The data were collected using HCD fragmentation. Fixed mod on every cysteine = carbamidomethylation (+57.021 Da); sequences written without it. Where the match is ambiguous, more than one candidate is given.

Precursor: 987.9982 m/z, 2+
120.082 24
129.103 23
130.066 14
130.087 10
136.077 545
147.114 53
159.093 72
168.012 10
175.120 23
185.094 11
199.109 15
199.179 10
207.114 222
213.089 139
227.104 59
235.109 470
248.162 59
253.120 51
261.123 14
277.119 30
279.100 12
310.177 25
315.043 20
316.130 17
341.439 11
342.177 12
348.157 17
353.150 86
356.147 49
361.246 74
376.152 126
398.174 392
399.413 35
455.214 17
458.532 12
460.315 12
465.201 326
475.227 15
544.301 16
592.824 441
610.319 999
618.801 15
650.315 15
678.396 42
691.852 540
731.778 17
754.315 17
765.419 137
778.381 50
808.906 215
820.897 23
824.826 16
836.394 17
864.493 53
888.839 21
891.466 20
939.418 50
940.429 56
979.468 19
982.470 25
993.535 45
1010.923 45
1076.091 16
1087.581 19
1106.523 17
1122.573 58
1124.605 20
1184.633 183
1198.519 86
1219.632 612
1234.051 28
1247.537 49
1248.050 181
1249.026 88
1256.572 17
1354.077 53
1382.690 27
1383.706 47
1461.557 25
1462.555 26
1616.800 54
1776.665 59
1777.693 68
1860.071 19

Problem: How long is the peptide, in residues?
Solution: Peptide length = 17 residues.

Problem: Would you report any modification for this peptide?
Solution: No reportable modification.

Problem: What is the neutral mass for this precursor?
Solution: First m/z − 1.00728, then × 2: 1973.982 Da.

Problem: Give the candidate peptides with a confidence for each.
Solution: ETKSFYPEEVSSMVLTK, very high

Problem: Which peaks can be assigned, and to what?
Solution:
120.082,imm(F)
129.103,y1-H2O
130.087,y1-NH3
136.077,imm(Y)
147.114,y1
199.109,int(PE-CO)
207.114,int(SF-CO)
213.089,b2-H2O
227.104,int(PE)
235.109,int(SF)
248.162,y2
261.123,int(YP)
356.147,int(PEE)
361.246,y3
398.174,int(SFY)
455.214,int(PEEV)
460.315,y4
610.319,y11++
678.396,y6
691.852,y12++
765.419,y7
808.906,y14++
836.394,b7-NH3
864.493,y8
982.470,b8
993.535,y9
1122.573,y10
1219.632,y11
1382.690,y12
1616.800,y14

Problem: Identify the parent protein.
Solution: Heat shock cognate 71 kDa protein (HSPA8, P11142), residues 110 to 126.